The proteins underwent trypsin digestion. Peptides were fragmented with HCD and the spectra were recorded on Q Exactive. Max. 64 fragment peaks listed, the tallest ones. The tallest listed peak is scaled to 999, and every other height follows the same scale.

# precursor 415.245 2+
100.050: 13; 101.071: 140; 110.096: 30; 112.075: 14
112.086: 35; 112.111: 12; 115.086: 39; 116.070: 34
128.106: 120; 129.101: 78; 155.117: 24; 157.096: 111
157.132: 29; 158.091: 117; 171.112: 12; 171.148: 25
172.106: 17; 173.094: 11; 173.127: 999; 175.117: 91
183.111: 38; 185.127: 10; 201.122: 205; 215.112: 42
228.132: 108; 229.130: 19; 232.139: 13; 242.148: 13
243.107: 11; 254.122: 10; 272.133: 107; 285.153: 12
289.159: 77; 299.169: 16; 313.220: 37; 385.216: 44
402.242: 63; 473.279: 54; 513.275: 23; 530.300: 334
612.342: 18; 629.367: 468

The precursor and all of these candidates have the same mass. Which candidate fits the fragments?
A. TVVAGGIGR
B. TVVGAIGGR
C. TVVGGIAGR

B, peptide TVVGAIGGR. Looking at matched b and y ions, we get 6 for A, 8 for B and 6 for C.

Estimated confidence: 0.99
Labelled peaks:
a2+: 173.127
y7+: 629.367
y6+: 530.300
b2+: 201.122
y1-NH3+: 158.091
int. VG: 157.096
int. VGA: 228.132
y3-NH3+: 272.133
y1+: 175.117
int. VG-CO: 129.101
y3+: 289.159
y4+: 402.242
y5+: 473.279
y4-NH3+: 385.216
y2-NH3+: 215.112
b2-H2O+: 183.111
R-NH3 immonium: 112.086
int. AI-CO: 157.132
y6-NH3+: 513.275
y7-NH3+: 612.342
int. GAIG: 299.169
y2+: 232.139
int. GAI: 242.148
int. IG: 171.112
int. AI: 185.127